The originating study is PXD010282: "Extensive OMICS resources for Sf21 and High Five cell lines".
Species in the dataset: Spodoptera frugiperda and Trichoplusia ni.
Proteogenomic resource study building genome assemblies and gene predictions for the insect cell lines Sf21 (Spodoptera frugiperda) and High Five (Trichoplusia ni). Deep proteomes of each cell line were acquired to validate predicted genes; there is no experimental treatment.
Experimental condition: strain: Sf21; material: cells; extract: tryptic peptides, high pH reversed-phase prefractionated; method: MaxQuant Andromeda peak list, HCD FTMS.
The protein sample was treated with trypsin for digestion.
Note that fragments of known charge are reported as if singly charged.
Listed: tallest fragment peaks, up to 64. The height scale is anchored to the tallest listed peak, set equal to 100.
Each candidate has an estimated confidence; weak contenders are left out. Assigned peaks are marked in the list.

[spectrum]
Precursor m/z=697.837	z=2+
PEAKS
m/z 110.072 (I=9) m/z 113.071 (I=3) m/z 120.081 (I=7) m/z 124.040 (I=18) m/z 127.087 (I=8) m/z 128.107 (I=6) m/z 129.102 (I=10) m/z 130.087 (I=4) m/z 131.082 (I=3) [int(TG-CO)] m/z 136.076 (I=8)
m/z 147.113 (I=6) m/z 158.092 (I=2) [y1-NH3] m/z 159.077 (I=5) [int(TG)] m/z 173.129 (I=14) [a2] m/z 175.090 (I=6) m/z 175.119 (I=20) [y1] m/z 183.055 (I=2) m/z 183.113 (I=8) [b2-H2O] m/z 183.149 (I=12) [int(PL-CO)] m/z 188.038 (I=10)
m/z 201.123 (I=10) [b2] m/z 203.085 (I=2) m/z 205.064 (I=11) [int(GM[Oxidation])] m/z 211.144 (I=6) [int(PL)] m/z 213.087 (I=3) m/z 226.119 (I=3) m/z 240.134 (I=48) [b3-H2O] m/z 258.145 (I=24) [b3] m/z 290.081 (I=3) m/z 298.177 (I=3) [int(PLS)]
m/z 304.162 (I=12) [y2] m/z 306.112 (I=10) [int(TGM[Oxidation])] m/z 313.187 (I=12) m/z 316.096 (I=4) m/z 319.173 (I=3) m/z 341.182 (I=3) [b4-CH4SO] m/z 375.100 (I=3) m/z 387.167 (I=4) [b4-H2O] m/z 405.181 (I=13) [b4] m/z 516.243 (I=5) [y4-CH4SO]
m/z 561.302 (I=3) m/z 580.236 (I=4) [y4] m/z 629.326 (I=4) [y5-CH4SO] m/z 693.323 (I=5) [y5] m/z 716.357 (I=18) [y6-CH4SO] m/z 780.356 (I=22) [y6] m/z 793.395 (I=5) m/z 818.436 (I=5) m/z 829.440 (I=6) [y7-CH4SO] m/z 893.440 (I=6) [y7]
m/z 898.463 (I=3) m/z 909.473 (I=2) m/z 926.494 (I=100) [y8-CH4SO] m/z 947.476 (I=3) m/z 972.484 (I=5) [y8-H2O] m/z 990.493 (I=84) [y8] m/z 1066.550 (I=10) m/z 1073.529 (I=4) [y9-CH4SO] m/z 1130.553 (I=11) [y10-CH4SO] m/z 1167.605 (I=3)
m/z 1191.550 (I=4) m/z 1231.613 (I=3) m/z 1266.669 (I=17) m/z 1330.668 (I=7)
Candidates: {"VTGM[Oxidation]PLSIM[Oxidation]EER": 0.99}
Chemical formula: C57H99N15O21S2 | Calculated mass: 1393.6581 Da | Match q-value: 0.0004